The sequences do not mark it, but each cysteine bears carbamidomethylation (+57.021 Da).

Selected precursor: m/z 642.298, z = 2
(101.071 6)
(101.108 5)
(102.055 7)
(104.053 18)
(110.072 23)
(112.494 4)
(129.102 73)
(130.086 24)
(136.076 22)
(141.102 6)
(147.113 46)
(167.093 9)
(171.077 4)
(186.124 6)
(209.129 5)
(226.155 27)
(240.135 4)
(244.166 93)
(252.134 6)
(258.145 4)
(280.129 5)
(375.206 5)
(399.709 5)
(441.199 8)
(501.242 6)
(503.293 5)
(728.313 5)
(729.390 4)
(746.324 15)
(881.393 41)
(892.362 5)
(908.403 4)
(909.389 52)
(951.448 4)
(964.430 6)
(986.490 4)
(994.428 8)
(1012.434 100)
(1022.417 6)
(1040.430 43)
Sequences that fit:
1. ESQRGMGYMPK (confidence 99%)
Modifications: none | Formula: C53H86N16O17S2 | Theoretical neutral mass: 1282.5798 Da | Bond coverage: 5 of 10 | Neutral mass: 1282.581 Da
Peak identities: Q immonium at 101.071, K immonium at 101.108, a1 at 102.055, M immonium at 104.053, y1-H2O at 129.102, y1-NH3 at 130.086, Y immonium at 136.076, y1 at 147.113, y2-H2O at 226.155, y2 at 244.166, y3 at 375.206, b4 at 501.242, b7-H2O at 728.313, b7 at 746.324, a8 at 881.393, b8-NH3 at 892.362, b8 at 909.389, a9 at 1012.434, b9-H2O at 1022.417, b9 at 1040.430

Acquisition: Source organism: Mus musculus. Sample conditions: fraction: SAX fraction pH 11. Proteolytic enzyme: trypsin. Fragmentation = HCD.